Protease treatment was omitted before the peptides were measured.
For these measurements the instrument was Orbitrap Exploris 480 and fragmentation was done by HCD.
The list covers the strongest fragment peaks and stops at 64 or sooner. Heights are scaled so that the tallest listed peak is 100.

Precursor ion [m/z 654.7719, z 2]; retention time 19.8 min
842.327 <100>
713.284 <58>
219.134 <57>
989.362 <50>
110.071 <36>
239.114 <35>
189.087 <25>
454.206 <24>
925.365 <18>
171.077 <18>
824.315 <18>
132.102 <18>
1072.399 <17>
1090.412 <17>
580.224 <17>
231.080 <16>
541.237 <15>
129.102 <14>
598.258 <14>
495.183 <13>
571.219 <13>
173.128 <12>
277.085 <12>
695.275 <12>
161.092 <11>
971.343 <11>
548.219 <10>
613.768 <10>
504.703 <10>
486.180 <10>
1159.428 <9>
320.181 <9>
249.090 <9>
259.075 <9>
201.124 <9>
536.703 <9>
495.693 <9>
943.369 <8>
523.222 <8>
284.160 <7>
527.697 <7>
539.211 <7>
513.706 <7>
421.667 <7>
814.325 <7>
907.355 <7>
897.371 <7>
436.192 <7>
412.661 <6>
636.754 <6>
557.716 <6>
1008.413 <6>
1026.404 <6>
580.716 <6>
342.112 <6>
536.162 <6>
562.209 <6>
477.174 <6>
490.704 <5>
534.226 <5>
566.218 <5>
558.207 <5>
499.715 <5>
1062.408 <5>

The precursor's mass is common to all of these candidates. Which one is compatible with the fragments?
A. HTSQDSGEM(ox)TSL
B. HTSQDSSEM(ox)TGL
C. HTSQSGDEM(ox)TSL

C - HTSQSGDEM(ox)TSL. Compare the matched b and y ions: 11 for A, 3 for B and 13 for C.

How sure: 99%
Assigned peaks: 110.07: imm(H) | 132.10: y(1) | 161.09: internal-TS-CO | 171.08: internal-TS-H2O | 189.09: internal-TS | 201.12: y(2)-H2O | 219.13: y(2) | 231.08: internal-M(ox)T-H2O | 239.11: b(2) | 249.09: internal-M(ox)T | 259.08: internal-EM(ox)-H2O | 277.09: internal-EM(ox) | 320.18: y(3) | 412.66: b(8)-H2O²⁺ | 421.67: b(8)²⁺ | 436.19: b(4)-H2O | 454.21: b(4) | 486.18: b(9)-H2O²⁺ | 495.18: b(9)²⁺ | 523.22: b(5)-H2O | 536.70: b(10)-H2O²⁺ | 541.24: b(5) | 580.22: b(11)-H2O²⁺ | 580.72: b(11)-NH3²⁺ | 598.26: b(6) | 695.28: b(7)-H2O | 713.28: b(7) | 824.32: b(8)-H2O | 842.33: b(8) | 925.37: b(9)-CH4SO | 971.34: b(9)-H2O | 989.36: b(9) | 1072.40: b(10)-H2O | 1090.41: b(10) | 1159.43: b(11)-H2O